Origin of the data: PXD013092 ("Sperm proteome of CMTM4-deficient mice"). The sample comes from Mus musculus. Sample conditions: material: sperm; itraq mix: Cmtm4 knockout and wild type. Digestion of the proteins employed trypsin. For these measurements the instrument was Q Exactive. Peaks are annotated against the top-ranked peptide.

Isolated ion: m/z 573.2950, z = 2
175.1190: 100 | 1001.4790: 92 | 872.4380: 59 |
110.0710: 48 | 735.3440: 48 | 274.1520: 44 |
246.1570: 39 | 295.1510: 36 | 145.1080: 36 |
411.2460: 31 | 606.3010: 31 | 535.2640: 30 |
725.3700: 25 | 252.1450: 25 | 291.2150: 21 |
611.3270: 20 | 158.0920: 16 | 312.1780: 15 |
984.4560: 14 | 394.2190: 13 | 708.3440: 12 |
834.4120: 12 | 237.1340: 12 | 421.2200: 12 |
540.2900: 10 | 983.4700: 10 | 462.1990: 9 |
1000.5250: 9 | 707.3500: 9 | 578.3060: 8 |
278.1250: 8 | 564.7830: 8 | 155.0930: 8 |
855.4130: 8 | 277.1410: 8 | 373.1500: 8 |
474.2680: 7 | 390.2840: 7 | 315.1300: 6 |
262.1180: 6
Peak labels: 175.12: y1; 312.18: y2; 411.25: y3; 540.29: y4; 611.33: y5; 725.37: y6; 872.44: y7; 274.15: b1; 421.22: b2; 535.26: b3; 606.30: b4; 735.34: b5; 834.41: b6; 158.09: y1-17; 295.15: y2-17; 394.22: y3-17; 708.34: y6-17; 855.41: y7-17; 246.16: a1; 578.31: a4; 707.35: a5; 564.78: precursor-17^2+; 237.13: int. VH; 262.12: int. FN; 315.13: int. NAE; 462.20: int. FNAE; 110.07: imm(H); 145.11: whole tag
Plausible peptides:
- (+144.10)-EFNAEVHR: 0.99
Modifications: an iTRAQ 4-plex tag on the N-terminus
Chemical formula: C47[13C]3H76N15[15N]O15
Precursor error: +0.6 ppm
Share of listed intensity explained: 77%
Protein match: Large ribosomal subunit protein uL18 (Rpl5, P47962)
Species: Mus musculus